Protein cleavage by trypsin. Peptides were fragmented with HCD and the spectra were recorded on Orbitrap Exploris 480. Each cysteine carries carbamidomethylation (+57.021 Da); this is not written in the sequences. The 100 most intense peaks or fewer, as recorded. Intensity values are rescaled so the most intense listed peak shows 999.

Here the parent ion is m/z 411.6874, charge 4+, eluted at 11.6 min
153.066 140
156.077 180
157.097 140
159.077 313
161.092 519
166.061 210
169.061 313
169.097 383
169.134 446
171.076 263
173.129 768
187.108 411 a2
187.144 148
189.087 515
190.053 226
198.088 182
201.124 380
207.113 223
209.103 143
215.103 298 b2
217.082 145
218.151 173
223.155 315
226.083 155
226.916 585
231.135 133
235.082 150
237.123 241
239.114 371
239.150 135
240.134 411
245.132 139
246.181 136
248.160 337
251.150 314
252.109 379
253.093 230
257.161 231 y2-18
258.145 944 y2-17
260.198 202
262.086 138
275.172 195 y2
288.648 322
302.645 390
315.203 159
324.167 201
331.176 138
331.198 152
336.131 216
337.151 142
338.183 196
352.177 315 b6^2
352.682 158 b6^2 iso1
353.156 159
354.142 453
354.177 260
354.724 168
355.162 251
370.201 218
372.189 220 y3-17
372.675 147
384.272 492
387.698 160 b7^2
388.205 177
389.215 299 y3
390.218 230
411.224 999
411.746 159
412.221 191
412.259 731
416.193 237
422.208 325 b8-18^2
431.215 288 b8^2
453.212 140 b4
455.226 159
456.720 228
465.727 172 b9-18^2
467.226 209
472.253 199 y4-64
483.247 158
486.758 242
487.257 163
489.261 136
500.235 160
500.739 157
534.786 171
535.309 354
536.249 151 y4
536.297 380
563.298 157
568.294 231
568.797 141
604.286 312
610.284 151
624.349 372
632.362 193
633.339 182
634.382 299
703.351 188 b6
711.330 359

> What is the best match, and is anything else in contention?
  VDTHIHASSCM[+15.9949]NQK, 0.99

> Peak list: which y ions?
y2, y3 and y4.

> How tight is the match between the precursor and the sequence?
Calculated m/z: 411.6871; error: +0.8 ppm.

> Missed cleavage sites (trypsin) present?
No, none.